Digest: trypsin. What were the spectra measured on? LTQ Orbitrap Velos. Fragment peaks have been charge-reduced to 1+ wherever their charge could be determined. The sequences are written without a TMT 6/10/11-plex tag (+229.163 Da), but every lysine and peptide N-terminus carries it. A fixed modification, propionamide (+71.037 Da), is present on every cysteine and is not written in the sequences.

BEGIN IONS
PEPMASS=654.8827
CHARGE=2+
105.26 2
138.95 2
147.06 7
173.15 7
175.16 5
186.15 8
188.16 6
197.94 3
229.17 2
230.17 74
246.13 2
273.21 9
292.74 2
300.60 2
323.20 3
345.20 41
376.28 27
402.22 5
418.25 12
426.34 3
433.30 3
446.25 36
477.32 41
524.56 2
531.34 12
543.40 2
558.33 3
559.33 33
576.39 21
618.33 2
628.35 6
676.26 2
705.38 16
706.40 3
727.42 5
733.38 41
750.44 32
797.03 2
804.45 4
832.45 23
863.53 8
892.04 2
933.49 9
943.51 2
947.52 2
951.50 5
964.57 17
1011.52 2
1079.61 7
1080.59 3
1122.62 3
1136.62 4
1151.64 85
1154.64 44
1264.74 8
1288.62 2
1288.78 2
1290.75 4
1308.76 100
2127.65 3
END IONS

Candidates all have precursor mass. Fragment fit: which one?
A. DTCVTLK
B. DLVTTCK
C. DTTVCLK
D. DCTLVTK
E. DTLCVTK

It's E: DTLCVTK. Matching b and y ions: 6 for A, 4 for B, 6 for C, 8 for D and 12 for E.

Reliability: confident, 99%
Ion assignments: y1 +K 376.28; y2 +T 477.32; y3 +V 576.39; y4 +C 750.44; y5 +L 863.53; y6 +T 964.57; b1 +D 345.20; b2 +T 446.25; b3 +L 559.33; b4 +C 733.38; b5 +V 832.45; b6 +T 933.49; a2 418.25; a3 531.34; a4 705.38; a5 804.45; p 1308.76; tag ion 230.17